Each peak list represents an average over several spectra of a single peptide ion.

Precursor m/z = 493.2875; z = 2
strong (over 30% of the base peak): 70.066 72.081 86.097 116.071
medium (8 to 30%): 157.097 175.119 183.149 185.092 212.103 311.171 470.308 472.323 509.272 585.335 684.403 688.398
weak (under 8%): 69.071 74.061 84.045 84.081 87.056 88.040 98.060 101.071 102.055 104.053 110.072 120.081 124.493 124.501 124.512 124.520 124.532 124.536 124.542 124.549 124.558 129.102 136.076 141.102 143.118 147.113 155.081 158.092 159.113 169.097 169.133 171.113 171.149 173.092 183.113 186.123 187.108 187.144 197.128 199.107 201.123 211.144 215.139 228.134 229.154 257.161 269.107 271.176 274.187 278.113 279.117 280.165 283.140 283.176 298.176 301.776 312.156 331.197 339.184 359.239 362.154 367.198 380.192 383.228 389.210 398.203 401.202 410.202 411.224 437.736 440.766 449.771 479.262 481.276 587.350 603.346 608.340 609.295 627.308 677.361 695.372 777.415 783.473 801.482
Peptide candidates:
1) SPITDLALR [0.99]
Theoretical neutral mass: 984.5604 Da
Explained peaks: immonium L/I at 86.097, immonium P at 70.066, a2 at 157.097, b2 at 185.092, y6 at 688.398, y1 at 175.119, y4 at 472.323, y5 at 587.350, b3 at 298.176, y7 at 801.482, y3 at 359.239, y8++ at 449.771, y1-NH3 at 158.092, b3-H2O at 280.165, immonium D at 88.040, y7-H2O at 783.473, y2-NH3 at 271.176, immonium T at 74.061, internal-TDLA at 401.202, y8-H2O++ at 440.766

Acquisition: Organism(s): Escherichia coli. Note that fragmentation was by HCD.